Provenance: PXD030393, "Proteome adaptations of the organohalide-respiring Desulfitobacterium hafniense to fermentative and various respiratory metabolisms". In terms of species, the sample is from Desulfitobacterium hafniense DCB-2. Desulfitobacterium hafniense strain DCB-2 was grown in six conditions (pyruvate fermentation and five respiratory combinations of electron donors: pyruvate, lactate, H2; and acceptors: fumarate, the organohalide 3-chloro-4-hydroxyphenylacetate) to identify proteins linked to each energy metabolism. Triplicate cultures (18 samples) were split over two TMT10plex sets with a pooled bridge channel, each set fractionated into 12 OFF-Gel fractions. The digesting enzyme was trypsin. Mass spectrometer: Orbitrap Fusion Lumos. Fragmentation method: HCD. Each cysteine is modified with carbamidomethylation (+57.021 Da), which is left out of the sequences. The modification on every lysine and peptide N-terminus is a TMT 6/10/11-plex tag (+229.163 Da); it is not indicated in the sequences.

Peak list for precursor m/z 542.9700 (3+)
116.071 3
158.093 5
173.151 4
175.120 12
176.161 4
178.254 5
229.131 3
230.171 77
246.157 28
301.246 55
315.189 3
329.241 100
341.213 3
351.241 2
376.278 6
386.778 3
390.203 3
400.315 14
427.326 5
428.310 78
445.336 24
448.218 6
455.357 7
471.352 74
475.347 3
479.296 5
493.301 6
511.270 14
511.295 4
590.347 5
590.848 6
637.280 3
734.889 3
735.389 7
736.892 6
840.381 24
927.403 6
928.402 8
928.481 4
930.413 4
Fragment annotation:
175.120: y1
448.218: y4
351.241: b2^2
590.347: b6^2
158.093: y1-17
230.171: whole tag
590.848: b6^2 isotope
Proposed sequence: KNVYTDESGR (prob. 40%)